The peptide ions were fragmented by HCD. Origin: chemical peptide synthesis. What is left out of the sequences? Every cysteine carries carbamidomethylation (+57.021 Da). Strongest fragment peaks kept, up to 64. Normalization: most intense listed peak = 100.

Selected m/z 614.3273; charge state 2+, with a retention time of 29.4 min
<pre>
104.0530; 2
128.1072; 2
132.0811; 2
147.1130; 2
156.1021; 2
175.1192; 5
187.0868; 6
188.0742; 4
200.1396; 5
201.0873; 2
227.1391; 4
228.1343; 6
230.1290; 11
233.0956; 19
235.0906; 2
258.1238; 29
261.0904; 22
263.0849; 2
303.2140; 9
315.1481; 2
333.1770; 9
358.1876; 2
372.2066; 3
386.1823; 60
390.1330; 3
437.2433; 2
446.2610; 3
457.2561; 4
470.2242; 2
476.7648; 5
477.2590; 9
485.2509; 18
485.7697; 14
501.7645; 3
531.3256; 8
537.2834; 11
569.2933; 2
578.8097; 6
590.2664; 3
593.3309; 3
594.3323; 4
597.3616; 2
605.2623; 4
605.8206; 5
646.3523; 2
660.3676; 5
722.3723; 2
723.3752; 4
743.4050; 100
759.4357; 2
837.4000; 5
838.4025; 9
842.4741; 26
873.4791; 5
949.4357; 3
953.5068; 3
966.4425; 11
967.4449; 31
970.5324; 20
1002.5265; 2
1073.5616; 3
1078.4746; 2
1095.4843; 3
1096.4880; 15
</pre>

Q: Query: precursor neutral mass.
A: It is 1226.640 Da, since (m/z − 1.00728) × 2 gives that value.

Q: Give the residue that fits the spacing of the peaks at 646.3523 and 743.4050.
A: They sit 97.0527 apart, and that matches proline (P) (residue mass 97.0528).

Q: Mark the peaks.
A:
y1 +R	175.12
y2 +K	303.21
y4 +VE	531.33
y5 +D	646.35
y6 +P	743.41
y6^2+	372.21
y7 +V	842.47
y8 +Q	970.53
y8^2+	485.77
y9^2+ +W	578.81
b2 +AW	258.12
b3 +Q	386.18
b4 +V	485.25
y8-NH3	953.51
y8-H2O^2+	476.76
y8-NH3^2+	477.26
a2	230.13
a3	358.19
a4	457.26
prec-NH3^2+	605.82
QV-CO internal	200.14
QV internal	228.13
WQ internal	315.15
PDVEK internal	569.29

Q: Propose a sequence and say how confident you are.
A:
* AWQVPDVEKR, probability 0.99

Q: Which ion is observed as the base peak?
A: m/z 743.4050 is due to y6, that is, the last 6 residues (PDVEKR), charge 1+.

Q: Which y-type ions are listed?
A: y1, y2, y4, y5, y6, y7, y8 and y9.

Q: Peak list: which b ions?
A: b2, b3 and b4.

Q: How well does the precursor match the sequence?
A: Computed m/z 614.3277, giving -0.6 ppm error.